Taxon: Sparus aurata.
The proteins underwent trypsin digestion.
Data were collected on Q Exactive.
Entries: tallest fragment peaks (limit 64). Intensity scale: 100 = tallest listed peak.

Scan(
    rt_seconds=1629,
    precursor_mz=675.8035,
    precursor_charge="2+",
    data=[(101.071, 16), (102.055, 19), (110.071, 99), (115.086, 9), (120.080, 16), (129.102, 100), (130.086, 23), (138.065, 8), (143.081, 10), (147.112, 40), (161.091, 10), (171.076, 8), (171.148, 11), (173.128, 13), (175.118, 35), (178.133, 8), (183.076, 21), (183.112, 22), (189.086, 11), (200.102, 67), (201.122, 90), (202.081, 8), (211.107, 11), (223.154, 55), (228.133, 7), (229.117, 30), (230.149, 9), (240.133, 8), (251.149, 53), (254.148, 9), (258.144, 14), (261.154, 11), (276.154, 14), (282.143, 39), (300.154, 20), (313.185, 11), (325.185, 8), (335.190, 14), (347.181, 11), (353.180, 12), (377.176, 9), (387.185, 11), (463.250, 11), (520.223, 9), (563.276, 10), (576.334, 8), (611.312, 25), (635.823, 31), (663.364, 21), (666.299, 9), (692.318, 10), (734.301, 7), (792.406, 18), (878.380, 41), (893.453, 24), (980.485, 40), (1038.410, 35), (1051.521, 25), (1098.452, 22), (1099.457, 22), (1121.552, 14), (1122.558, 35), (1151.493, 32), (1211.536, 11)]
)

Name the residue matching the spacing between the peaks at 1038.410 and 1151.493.
It works out to 113.083, which fits leucine or isoleucine (L/I) (residue mass 113.084).

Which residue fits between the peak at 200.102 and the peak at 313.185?
The spacing comes out at 113.083. That corresponds to leucine or isoleucine (L/I), residue mass 113.084.

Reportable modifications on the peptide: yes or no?
Yes. Reportable: carbamidomethylation on C4.

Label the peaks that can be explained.
175.118 y1, 377.176 y3, 563.276 y5, 692.318 y6, 878.380 y8, 1038.410 y9, 1151.493 y10, 200.102 b2, 313.185 b3, 183.076 b2-NH3, 101.071 immonium Q, 102.055 immonium E

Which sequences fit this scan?
AQLC(+57.02)GEESVSDR
Confidence in the match: very high
Probably co-isolated: EVAASTESLQTSK, 2+, precursor 675.84. Ions: 147.112 y1, 229.117 b2, 300.154 b3, 335.190 y3, 463.250 y4, 576.334 y5, 663.364 y6, 792.406 y7, 893.453 y8, 980.485 y9, 1051.521 y10, 1122.558 y11